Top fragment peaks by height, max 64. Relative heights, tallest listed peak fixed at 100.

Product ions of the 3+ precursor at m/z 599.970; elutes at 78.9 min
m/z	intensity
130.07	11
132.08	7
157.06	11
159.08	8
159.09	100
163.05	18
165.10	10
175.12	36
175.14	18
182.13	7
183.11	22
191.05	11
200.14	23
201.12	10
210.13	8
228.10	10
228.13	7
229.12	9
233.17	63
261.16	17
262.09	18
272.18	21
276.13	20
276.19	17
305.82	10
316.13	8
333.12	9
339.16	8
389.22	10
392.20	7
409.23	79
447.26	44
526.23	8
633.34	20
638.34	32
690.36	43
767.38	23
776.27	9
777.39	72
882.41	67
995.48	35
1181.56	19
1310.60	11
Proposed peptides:
1. LFQVEWIDETQPHR (99%)
PTMs: none
Formula: C82H120N22O24
Intensity explained: 58%
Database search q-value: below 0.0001
Protein match: Acetyl-coA carboxylase (BN1205_071180, V4YZX5)
Protein's organism: Toxoplasma gondii
Stretches of unproven order: L1-F2, T10-Q11, P12-H13
Peak labels: 159.09 [Imm-W], 175.12 [y1], 200.14 [QV-CO internal], 201.12 [VE-CO internal], 228.13 [QV internal], 229.12 [VE internal], 233.17 [a2], 261.16 [b2], 276.13 [FQ internal], 316.13 [EW internal], 389.22 [b3], 392.20 [y3-NH3], 409.23 [y3], 638.34 [y5], 767.38 [y6], 882.41 [y7], 995.48 [y8], 1181.56 [y9], 1310.60 [y10]

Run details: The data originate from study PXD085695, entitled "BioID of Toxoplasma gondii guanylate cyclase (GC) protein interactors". The sample was sourced from Toxoplasma gondii RH. Sample details: strain: RH; material: tachyzoites (purified from human foreskin fibroblasts); treatment: biotin 160 µM; time: 18 h; medium: D10 medium on human foreskin fibroblasts; extract: streptavidin pull-down of biotinylated proteins, on-bead trypsin digest. Proteolytic enzyme: trypsin. Instrument = Q Exactive.